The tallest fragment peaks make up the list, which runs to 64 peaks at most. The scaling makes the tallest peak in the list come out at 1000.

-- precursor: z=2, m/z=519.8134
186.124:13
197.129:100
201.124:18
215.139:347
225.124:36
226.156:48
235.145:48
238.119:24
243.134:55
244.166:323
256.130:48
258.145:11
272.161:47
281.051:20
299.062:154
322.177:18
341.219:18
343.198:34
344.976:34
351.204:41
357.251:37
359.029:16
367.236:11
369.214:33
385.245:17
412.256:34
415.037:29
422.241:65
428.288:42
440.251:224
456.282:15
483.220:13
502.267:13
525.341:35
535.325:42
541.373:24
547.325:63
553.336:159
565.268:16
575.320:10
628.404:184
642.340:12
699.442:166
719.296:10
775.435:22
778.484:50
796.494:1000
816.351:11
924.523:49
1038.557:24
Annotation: 244.166 (y2); 357.251 (y3); 428.288 (y4); 541.373 (y5); 628.404 (y6); 699.442 (y7); 796.494 (y8); 243.134 (b2); 226.156 (y2-H2O); 341.219 (y7-H2O²⁺); 778.484 (y8-H2O); 225.124 (b2-H2O); 322.177 (b3-H2O); 215.139 (a2); 201.124 (internal-SI); 238.119 (internal-PAS-H2O); 256.130 (internal-PAS); 272.161 (internal-ASI); 343.198 (internal-ASIA); 369.214 (internal-LPAS); 385.245 (internal-SIAI); 440.251 (internal-PASIA); 553.336 (internal-PASIAI)
Peptide call: ELPASIAIPK 99%
Modified residues: none
Calculated mass: 1037.6121 Da
Error: +0.1 ppm
Share of listed intensity explained: 76%
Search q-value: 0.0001
From protein: Phosphatidylinositol transfer protein PDR16 (PDR16, P53860)
Taxon: Saccharomyces cerevisiae
Measured neutral mass: 1037.612 Da
Stretches of unproven order: E1-L2, P9-K10

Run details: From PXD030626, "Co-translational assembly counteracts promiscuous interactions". Sample organism: Saccharomyces cerevisiae. Experimental condition: material: affinity pull-down eluate. The protease used was trypsin. Acquisition instrument: Orbitrap Fusion Lumos. These are deconvoluted peaks, so an ion of higher charge, the precursor included, can appear at its 1+ m/z.